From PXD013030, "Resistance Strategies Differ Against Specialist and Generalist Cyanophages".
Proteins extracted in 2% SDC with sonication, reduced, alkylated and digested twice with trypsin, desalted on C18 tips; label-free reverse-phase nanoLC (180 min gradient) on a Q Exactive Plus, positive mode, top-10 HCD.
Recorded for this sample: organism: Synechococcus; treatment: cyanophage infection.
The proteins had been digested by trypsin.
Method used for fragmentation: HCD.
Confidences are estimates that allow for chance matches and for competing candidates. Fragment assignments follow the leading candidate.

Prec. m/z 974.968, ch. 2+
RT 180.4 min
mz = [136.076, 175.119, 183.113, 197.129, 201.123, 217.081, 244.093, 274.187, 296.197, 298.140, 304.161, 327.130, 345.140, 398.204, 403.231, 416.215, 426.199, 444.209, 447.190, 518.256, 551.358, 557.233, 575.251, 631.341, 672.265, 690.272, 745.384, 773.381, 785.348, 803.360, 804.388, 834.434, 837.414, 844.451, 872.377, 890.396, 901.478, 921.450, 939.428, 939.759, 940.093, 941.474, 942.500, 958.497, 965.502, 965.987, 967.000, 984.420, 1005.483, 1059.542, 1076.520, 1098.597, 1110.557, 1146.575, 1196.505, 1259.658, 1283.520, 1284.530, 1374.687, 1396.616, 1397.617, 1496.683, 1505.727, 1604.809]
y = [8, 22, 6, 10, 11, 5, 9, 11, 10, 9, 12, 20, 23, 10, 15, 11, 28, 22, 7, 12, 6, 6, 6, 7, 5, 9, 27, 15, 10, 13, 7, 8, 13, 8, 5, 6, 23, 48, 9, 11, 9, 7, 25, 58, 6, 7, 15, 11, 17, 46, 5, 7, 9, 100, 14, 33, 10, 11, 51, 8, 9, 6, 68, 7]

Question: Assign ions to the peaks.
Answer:
y11	1146.575
y14	1505.727
y9	958.497
y13	1374.687
y10	1059.542
y12	1259.658
b5-H2O	426.199
y6	745.384
y8	901.478
b4	345.140
b5	444.209
y1	175.119
b4-H2O	327.130
y3	403.231
b8	803.360
y4	518.256
y2	274.187
int. TV	201.123
a5	416.215
b8-H2O	785.348
b7	690.272
b3	244.093
y7	844.451
y9-NH3	941.474
y5	631.341
int. DTVM	447.190
y15	1604.809
int. TV-H2O	183.113
b6	575.251
b9	890.396
b7-H2O	672.265
b9-H2O	872.377
int. DT	217.081

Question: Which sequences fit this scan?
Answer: GADTVMDLSTGGVNLDEVR (confidence 99%)

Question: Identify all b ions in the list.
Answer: b3, b4, b5, b6, b7, b8 and b9.

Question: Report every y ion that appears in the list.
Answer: y1, y2, y3, y4, y5, y6, y7, y8, y9, y10, y11, y12, y13, y14 and y15.